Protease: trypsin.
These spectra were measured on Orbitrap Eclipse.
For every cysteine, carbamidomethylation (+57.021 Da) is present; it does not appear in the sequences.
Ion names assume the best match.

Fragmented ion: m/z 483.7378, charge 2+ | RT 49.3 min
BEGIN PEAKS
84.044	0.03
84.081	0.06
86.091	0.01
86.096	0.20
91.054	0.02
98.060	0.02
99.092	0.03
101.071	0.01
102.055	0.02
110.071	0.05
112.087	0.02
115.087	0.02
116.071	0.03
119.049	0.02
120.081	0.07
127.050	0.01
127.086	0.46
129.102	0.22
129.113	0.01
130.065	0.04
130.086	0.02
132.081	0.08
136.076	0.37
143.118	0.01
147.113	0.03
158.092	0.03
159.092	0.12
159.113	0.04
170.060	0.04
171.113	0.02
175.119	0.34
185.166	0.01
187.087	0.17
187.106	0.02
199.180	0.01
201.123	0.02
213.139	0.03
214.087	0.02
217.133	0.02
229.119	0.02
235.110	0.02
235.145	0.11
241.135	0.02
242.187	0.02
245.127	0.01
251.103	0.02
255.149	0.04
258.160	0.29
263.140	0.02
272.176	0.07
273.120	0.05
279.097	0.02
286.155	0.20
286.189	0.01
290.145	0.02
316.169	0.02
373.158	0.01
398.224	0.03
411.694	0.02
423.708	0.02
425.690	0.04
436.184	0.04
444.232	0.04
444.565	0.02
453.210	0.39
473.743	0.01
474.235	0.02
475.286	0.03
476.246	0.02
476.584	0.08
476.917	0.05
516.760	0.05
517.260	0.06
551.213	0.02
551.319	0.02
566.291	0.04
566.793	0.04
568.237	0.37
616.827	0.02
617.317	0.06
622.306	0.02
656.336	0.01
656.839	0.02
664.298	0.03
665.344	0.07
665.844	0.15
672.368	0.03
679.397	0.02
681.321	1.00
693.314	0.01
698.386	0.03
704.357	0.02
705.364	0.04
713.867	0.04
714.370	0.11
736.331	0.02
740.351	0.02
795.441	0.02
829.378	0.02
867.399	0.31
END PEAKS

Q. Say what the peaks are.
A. y1 = 175.119; y2 = 290.145; y3 = 453.210; y4 = 568.237; y5 = 681.321; y6 = 867.399; b2 = 286.155; y1-NH3 = 158.092; y2-NH3 = 273.120; y3-NH3 = 436.184; y4-NH3 = 551.213; y5-NH3 = 664.298; y6-NH3++ = 425.690; a2 = 258.160; internal ID-CO = 201.123; internal ID = 229.119; internal DY-CO = 251.103; internal DY = 279.097; immonium L/I = 86.096; immonium R-NH3 = 112.087; immonium R = 129.113; immonium Y = 136.076; immonium W = 159.092

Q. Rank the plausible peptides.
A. VWIDYDR (99%)